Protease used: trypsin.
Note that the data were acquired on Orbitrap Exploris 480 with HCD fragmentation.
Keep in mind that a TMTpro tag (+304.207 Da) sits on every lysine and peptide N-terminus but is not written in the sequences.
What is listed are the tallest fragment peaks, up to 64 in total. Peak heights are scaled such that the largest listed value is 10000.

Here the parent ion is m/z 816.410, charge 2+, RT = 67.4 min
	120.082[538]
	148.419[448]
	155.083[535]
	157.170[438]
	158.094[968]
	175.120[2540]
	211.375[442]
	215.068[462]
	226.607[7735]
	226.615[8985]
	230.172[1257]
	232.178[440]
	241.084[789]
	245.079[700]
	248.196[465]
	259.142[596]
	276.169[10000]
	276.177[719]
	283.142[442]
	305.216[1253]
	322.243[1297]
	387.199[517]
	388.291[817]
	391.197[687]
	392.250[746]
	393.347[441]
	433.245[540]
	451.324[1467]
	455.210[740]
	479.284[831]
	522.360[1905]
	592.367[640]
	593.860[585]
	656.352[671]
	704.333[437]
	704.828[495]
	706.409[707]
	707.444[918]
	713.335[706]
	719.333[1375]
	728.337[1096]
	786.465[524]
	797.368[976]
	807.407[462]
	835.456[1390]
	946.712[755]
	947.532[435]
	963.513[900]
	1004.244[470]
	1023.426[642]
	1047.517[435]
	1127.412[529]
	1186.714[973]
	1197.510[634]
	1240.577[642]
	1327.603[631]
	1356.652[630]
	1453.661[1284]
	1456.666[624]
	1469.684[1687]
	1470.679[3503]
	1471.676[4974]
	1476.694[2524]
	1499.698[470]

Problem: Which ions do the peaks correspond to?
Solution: 175.120: y1 | 276.169: y2 | 391.197: y3 | 797.368: y6 | 1240.577: y10 | 392.250: b1 | 479.284: b2 | 592.367: b3 | 706.409: b4 | 835.456: b5 | 963.513: b6 | 1356.652: b9 | 158.094: y1-NH3 | 259.142: y2-NH3 | 1023.426: y8-NH3 | 807.407: parent-H2O^2 | 120.082: imm. F | 305.216: intact tag

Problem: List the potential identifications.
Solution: SSINEQFMDTR [very high]

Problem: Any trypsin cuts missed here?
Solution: Missed cleavages: none.

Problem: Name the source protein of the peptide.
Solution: FERM domain-containing protein 4B (Frmd4b, Q920B0), residues 628 to 638.

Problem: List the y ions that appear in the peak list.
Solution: y1, y2, y3, y6 and y10.